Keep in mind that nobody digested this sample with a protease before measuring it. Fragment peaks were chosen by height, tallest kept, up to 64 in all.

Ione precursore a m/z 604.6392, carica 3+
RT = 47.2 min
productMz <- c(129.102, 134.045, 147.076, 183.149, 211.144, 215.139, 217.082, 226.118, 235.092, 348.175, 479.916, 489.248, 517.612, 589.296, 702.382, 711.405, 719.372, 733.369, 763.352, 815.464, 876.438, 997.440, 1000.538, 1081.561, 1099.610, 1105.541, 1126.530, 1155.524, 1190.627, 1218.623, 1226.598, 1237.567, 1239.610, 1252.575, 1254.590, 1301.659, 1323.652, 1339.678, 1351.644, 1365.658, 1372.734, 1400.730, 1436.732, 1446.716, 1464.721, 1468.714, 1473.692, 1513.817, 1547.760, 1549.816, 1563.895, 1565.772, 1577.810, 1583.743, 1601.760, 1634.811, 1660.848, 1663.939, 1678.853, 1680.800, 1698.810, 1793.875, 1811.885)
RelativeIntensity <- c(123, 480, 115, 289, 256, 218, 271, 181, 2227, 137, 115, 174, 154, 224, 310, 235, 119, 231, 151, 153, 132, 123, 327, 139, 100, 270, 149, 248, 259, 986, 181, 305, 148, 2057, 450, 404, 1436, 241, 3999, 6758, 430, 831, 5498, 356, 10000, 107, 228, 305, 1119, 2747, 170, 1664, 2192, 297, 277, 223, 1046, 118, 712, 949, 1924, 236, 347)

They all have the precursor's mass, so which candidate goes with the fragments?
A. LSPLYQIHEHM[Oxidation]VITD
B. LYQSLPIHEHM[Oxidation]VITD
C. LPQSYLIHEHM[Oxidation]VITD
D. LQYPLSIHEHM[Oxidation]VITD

Option C, LPQSYLIHEHM[Oxidation]VITD.

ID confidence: near certain
Assigned peaks:
b12: 1464.721
b11: 1365.658
a12: 1436.732
a13: 1549.816
y2: 235.092
b13: 1577.810
y14: 1698.810
b14-H2O: 1660.848
b10: 1218.623
y14-H2O: 1680.800
b12-CH4SO: 1400.730
b14: 1678.853
y1: 134.045
b11-CH4SO: 1301.659
b12-H2O: 1446.716
parent: 1811.885
b6: 702.382
b13-CH4SO: 1513.817
y13-H2O: 1583.743
a2: 183.149
y13: 1601.760
y2-H2O: 217.082
a10: 1190.627
b2: 211.144
y12: 1473.692
b5: 589.296
y14-CH4SO: 1634.811
internal-IT: 215.139
internal-PQ: 226.118
b7: 815.464
b9: 1081.561
y3: 348.175
y8: 997.440